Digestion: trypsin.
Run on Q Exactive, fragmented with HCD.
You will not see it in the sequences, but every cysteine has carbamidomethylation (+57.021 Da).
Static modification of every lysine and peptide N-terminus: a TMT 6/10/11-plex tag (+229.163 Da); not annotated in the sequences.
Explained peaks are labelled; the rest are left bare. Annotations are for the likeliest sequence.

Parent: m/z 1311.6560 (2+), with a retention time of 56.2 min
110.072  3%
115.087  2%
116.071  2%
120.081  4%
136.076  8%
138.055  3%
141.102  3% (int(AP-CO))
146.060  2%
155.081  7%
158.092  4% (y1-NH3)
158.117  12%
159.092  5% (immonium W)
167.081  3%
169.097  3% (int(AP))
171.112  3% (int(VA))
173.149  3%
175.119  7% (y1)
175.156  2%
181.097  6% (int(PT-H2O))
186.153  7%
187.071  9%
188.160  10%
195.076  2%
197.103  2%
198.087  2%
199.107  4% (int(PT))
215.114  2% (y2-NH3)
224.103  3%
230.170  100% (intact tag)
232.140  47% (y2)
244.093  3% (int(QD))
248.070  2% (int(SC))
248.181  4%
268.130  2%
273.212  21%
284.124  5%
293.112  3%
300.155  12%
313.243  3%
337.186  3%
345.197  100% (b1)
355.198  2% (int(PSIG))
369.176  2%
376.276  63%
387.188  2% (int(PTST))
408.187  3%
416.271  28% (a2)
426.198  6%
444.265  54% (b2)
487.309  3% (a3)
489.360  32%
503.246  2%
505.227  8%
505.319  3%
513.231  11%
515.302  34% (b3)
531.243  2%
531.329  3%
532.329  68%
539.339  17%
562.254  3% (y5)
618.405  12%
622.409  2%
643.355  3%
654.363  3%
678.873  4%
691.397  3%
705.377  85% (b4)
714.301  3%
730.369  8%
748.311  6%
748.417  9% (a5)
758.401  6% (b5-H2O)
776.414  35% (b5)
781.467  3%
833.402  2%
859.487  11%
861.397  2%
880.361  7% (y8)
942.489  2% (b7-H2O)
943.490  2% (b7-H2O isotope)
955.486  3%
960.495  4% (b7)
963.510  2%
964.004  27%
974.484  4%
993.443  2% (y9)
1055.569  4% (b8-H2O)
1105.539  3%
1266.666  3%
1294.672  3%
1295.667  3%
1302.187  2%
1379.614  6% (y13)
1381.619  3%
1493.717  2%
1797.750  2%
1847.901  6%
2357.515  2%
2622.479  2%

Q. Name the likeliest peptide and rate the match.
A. DVAW[+3.9949]APSIGLPTSTIASCSQDGR
Certainty: 0.90

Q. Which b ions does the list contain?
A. b1, b2, b3, b4, b5 and b7.

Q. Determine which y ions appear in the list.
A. y1, y2, y5, y8, y9 and y13.